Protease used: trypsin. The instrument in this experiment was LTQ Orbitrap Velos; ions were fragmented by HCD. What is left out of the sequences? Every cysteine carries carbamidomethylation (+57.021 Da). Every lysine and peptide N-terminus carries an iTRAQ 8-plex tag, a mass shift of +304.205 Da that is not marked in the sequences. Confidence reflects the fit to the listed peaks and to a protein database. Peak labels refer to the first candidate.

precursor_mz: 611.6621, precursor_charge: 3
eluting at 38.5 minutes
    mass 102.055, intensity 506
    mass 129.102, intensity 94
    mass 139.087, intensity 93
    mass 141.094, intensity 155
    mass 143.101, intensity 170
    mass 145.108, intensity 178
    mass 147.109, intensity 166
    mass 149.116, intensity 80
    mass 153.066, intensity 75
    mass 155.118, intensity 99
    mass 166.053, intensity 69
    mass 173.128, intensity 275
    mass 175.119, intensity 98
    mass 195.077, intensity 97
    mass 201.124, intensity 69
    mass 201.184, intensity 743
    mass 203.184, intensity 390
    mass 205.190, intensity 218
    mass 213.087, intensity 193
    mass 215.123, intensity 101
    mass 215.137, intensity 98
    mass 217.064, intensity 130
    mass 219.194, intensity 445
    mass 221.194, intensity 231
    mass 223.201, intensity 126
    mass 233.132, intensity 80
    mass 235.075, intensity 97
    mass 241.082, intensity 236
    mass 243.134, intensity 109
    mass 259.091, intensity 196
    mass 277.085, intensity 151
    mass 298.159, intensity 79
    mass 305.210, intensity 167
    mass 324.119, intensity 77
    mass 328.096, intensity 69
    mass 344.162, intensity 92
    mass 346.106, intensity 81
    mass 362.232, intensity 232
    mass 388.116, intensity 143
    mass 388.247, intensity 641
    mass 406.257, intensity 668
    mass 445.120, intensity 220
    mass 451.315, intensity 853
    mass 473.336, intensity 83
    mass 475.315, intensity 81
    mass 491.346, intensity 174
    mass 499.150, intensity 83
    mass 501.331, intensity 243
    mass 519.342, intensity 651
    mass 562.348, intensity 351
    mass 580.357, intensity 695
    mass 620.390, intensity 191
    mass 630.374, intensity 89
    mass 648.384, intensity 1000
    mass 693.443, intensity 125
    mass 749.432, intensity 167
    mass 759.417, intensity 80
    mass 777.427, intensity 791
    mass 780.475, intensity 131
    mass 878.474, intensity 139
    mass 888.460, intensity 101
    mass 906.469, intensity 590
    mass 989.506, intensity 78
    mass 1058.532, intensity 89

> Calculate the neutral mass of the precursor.
It is 1831.964 Da, since (m/z − 1.00728) × 3 gives that value.

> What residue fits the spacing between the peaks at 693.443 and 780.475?
The gap amounts to 87.032; the matching residue is serine (S) at residue mass 87.032.

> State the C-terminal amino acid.
It is lysine (K).

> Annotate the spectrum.
451.315 = y1+, 580.357 = y2+, 693.443 = y3+, 780.475 = y4+, 406.257 = b1+, 519.342 = b2+, 648.384 = b3+, 777.427 = b4+, 906.469 = b5+, 562.348 = y2-H2O+, 501.331 = b2-H2O+, 630.374 = b3-H2O+, 759.417 = b4-H2O+, 888.460 = b5-H2O+, 989.506 = b6-CH4SO+, 491.346 = a2+, 620.390 = a3+, 749.432 = a4+, 878.474 = a5+, 173.128 = int. SL-CO, 201.124 = int. SL, 215.137 = int. LE-CO, 217.064 = int. M(ox)S-H2O, 235.075 = int. M(ox)S, 241.082 = int. EE-H2O, 243.134 = int. LE, 259.091 = int. EE, 277.085 = int. EM(ox), 102.055 = imm. E, 305.210 = cleaved tag

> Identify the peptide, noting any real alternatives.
{"TLEEEM(ox)SLEK": "99%"}